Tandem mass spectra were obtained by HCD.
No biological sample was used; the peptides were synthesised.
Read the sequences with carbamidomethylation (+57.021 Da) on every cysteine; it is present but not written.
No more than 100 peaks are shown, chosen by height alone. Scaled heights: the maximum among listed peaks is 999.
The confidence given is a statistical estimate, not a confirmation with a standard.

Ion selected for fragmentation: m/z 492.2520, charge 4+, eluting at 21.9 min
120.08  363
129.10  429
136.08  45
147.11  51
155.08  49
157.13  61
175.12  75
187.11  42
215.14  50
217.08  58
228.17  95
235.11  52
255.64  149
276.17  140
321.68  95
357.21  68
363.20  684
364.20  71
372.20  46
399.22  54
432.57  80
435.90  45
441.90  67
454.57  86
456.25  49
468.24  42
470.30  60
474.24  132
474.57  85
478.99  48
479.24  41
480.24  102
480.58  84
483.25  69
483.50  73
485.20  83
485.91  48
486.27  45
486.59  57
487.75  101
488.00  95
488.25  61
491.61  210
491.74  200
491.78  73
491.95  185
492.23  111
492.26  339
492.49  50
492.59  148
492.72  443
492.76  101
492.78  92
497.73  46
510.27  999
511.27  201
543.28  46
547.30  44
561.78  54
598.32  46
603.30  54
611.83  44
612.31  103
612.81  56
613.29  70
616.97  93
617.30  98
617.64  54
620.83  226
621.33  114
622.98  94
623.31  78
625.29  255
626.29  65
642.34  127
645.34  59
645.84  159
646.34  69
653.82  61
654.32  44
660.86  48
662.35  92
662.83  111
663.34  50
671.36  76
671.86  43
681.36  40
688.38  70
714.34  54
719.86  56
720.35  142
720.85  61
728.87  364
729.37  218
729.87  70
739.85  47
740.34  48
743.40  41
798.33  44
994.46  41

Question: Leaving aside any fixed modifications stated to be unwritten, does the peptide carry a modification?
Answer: No, none to report.

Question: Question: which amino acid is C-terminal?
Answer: Arginine (R)

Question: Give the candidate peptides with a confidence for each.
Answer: VKEIGDTTKPGNTDFSTR
Match probability: 99%

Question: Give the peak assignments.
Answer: 120.08 is Imm-F, 155.08 is int. PG, 175.12 is y1, 217.08 is int. DT, 228.17 is b2, 235.11 is int. FS, 255.64 is y4++, 276.17 is y2, 321.68 is b6++, 357.21 is b3, 363.20 is y3, 364.20 is y3 13C, 372.20 is b7++, 470.30 is b4, 485.20 is int. PGNTD, 487.75 is p-H2O++++, 488.00 is p-NH3++++, 488.25 is p-NH3++++ 13C, 497.73 is y9++, 510.27 is y4, 511.27 is y4 13C, 561.78 is y10++, 603.30 is y11-H2O++, 611.83 is b12-H2O++, 612.31 is y11++, 620.83 is b12++, 621.33 is b12++ 13C, 622.98 is y17+++, 623.31 is y17+++ 13C, 625.29 is y5, 626.29 is y5 13C, 642.34 is b6, 653.82 is y12-H2O++, 654.32 is y12-H2O++ 13C, 662.35 is b13-H2O++, 662.83 is y12++, 663.34 is y12++ 13C, 671.36 is b13++, 671.86 is b13++ 13C, 719.86 is b14-H2O++, 728.87 is b14++, 729.37 is b14++ 13C, 729.87 is b14++ 13C2, 739.85 is y14-H2O++, 740.34 is y14-NH3++, 743.40 is b7, 994.46 is y9

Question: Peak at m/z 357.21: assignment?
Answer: m/z 357.21 corresponds to b3, i.e. the first 3 residues (VKE), charge 1+.

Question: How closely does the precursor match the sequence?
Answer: Calc. m/z 492.2524, error -0.7 ppm.

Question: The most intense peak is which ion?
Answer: Peak m/z 510.27 -> y4: the last 4 residues (FSTR), charge 1+.